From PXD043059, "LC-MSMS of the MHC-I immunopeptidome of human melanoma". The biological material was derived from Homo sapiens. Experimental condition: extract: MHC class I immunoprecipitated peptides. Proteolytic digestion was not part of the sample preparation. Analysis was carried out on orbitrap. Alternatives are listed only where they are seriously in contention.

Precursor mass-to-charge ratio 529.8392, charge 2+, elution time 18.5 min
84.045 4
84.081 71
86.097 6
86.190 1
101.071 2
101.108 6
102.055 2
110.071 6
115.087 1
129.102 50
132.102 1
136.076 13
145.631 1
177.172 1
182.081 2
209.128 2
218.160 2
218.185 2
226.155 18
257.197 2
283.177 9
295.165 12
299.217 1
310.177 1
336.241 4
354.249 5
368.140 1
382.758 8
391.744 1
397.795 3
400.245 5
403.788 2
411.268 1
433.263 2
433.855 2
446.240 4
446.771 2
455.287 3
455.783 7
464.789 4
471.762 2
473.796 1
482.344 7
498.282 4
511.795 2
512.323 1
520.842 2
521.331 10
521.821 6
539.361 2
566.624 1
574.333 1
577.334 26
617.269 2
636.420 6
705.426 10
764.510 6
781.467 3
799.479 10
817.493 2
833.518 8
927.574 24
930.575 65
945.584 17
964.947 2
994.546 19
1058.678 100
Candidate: KPKKPGKYI (99%)
Modifications: none | Error: -0.9 ppm | Explained intensity: 53% | Backbone bonds with an ion: 7 of 8 | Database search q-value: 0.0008 | Source protein: Transcription factor HIVEP2 (HIVEP2, P31629) | Residues: 182-190 | Protein's organism: Homo sapiens | Observed mass: 1057.664 Da
Fragment assignments:
mz,ion
84.081,Imm-K-NH3
86.097,Imm-L/I
101.108,a1
132.102,y1
136.076,Imm-Y
209.128,b2-NH3
226.155,b2
257.197,internal KK
283.177,internal KPG
295.165,y2
336.241,b3-H2O
354.249,b3
382.758,b7 2+
411.268,internal KKPG
446.240,internal PGKY
455.287,b8-H2O 2+
455.783,b8-NH3 2+
482.344,b4
577.334,y5
636.420,b6
705.426,y6
764.510,b7
833.518,y7
927.574,b8
930.575,y8